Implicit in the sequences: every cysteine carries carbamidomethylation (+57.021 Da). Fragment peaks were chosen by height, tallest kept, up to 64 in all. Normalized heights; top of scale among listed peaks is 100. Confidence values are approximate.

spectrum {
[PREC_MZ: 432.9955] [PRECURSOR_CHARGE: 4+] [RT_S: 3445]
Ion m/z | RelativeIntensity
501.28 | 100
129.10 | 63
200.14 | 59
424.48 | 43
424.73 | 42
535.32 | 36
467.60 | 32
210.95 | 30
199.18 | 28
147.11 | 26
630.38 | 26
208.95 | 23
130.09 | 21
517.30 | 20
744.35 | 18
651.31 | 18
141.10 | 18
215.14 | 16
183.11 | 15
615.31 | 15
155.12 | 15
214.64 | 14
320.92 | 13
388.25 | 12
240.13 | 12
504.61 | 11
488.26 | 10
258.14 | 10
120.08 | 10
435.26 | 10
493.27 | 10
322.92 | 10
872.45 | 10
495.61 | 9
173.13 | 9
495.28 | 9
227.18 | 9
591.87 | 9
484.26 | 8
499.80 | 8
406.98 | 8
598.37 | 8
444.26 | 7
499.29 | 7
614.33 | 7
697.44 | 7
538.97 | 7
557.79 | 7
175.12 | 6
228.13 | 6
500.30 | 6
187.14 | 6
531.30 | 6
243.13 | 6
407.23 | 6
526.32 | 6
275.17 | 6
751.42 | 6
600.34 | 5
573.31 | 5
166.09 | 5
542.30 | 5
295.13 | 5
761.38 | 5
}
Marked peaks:
- 129.10: y(1)-18
- 130.09: y(1)-17
- 147.11: y(1)
- 200.14: a(2)
- 228.13: b(2)
- 258.14: y(2)-17
- 275.17: y(2)
- 388.25: y(3)
- 435.26: y(7)-18^2+
- 444.26: y(7)^2+
- 467.60: y(11)^3+
- 499.29: y(4)-18
- 501.28: y(12)^3+
- 517.30: y(4)
- 538.97: y(13)^3+
- 630.38: y(5)
- 751.42: y(12)^2+
Matches:
#1 NITVREEEKLELQK 0.99
Elemental formula: C74H129N21O26; Monoisotopic mass: 1727.9418 Da; Backbone bonds with an ion: 9 of 13; Source protein: U5 small nuclear ribonucleoprotein 200 kDa helicase (SNRNP200, O75643); Order not fixed by the main ion series: V4-E7, E8-K9

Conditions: The sample was obtained from Homo sapiens. Sample conditions: strain: HEK293T; material: cells. The sample was digested using trypsin. Fragmentation method: HCD.